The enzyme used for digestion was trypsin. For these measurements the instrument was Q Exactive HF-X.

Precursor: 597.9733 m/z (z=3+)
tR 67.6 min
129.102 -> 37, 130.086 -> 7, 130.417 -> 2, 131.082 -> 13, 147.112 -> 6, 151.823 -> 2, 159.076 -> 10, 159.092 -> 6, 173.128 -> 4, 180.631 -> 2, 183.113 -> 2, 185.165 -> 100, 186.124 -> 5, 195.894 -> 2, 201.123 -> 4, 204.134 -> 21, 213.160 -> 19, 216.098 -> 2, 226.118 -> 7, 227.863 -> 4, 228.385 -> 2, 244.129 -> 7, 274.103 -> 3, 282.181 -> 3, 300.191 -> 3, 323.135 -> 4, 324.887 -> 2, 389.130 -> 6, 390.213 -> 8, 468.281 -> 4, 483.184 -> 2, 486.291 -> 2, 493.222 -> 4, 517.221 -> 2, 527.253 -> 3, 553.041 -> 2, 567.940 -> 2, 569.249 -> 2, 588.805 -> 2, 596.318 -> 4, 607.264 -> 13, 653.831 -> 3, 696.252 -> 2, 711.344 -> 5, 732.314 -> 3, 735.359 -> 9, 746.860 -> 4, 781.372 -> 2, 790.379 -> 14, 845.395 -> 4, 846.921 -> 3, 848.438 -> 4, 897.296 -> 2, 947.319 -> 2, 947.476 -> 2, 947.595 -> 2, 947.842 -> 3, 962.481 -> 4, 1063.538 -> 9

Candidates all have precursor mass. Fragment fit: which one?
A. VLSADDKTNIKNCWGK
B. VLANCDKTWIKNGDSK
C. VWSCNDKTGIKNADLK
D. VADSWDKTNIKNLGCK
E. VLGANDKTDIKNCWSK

A = VLSADDKTNIKNCWGK. A count of matched b and y ions gives 17 for A, 5 for B, 2 for C, 2 for D and 4 for E.

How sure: confident, 99%
Matched peaks: y1 147.112, y2 204.134, y3 390.213, y4 493.222, y5 607.264, y6 735.359, y7 848.438, y8 962.481, y9 1063.538, y10++ 596.318, y11++ 653.831, y12++ 711.344, y13++ 746.860, y14++ 790.379, y14+++ 527.253, y15++ 846.921, b2 213.160, b3 300.191, y1-H2O 129.102, y1-NH3 130.086, y2-H2O 186.124, y14-H2O++ 781.372, b3-H2O 282.181, a2 185.165, int SA-CO 131.082, int SA 159.076, int LS-CO 173.128, int LS-H2O 183.113, int LS 201.123, int TN 216.098, int DK 244.129, int SAD 274.103, int SADD 389.130, Imm-W 159.092